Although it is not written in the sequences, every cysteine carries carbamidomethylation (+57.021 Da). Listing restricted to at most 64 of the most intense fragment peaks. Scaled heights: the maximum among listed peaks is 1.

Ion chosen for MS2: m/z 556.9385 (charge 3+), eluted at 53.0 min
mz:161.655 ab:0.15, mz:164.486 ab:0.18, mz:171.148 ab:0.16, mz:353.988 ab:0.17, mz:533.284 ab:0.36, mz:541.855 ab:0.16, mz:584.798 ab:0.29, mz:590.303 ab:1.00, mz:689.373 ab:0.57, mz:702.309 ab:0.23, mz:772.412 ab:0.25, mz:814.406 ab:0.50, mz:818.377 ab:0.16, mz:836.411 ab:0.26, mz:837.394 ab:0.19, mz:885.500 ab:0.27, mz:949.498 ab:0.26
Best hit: GTGSSSSGVLM(ox)VGPNFR (prob. 0.90)
Modified residues: oxidation on M11
Formula: C69H113N21O25S
Calculated mass: 1667.7937 Da
Mass error: -0.0 ppm
Intensity explained: 62%
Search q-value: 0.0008
Source protein: Casein kinase I isoform gamma-3 (Csnk1g3, Q62763)
Location: 28-44
Residues the ladder does not order: G1-V9, P14-R17
Peak annotations: y4+ = 533.284; y5+ = 590.303; y6+ = 689.373; b9-H2O+ = 702.309; y7-CH4SO+ = 772.412; y7+ = 836.411; y8-CH4SO+ = 885.500; y8+ = 949.498

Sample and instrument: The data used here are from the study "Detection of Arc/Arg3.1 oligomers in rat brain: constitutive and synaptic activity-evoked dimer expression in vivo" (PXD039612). In terms of species, the sample is from Rattus norvegicus. For digestion, trypsin was used. Fragment spectra were generated by HCD and measured on Orbitrap Exploris 480.